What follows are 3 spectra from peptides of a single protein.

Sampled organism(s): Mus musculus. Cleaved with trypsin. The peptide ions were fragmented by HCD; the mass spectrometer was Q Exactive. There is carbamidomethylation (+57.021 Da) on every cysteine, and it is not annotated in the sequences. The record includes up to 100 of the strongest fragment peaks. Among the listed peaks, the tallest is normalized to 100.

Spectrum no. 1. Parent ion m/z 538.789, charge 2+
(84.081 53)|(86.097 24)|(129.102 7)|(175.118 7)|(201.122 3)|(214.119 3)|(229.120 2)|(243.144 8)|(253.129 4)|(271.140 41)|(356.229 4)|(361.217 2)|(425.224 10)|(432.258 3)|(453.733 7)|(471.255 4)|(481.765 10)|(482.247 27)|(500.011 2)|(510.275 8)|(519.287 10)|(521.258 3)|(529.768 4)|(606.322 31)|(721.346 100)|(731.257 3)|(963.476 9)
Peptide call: LK(+114.04)DSSASVR
Estimated probability: 99%
Assigned peaks: L/I immonium = 86.10, y1 = 175.12, b2 = 356.23, y3 = 361.22, y4 = 432.26, b3 = 471.26, y8++ = 482.25, y5 = 519.29, y6 = 606.32, y7 = 721.35, y8 = 963.48

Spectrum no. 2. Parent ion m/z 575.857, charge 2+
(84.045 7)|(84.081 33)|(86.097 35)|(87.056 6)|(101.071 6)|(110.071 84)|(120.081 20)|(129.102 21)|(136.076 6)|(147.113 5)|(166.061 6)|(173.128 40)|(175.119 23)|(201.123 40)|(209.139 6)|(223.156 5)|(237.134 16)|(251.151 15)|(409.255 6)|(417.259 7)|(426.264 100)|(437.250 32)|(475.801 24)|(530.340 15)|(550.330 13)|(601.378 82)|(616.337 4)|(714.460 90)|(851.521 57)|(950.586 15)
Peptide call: SLVHLALK(+114.04)R
Estimated probability: 99%
Assigned peaks: L/I immonium = 86.10, H immonium = 110.07, a2 = 173.13, y1 = 175.12, b2 = 201.12, internal VH-CO = 209.14, internal HL-CO = 223.16, internal VH = 237.13, internal HL = 251.15, a4 = 409.26, y2 = 417.26, y6++ = 426.26, b4 = 437.25, y7++ = 475.80, y3 = 530.34, b5 = 550.33, y4 = 601.38, y5 = 714.46, y6 = 851.52, y7 = 950.59

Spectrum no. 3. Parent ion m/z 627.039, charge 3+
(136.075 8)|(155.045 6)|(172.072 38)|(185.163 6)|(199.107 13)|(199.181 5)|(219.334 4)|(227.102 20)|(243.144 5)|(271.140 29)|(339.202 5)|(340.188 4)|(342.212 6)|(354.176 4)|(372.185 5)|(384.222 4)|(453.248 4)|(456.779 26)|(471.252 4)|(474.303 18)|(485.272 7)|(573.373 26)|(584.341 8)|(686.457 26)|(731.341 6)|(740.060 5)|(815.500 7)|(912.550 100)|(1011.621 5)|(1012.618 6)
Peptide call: GNVLLEK(+114.04)VPEIVSVLR
Estimated probability: 99%
Assigned peaks: b2-NH3 = 155.05, b2 = 172.07, internal PE-CO = 199.11, internal PE = 227.10, a3 = 243.14, b3 = 271.14, internal PEI = 340.19, internal K(+114.04)V = 342.21, internal EK(+114.04)-H2O = 354.18, internal EK(+114.04) = 372.19, b4 = 384.22, y8++ = 456.78, y4 = 474.30, internal LEK(+114.04) = 485.27, y5 = 573.37, internal LEK(+114.04)V = 584.34, y6 = 686.46, y7 = 815.50, y8 = 912.55, y9 = 1011.62, y9 M+1 = 1012.62

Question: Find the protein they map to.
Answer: Maestro heat-like repeat-containing protein family member 1 (Mroh1, E0CZ22).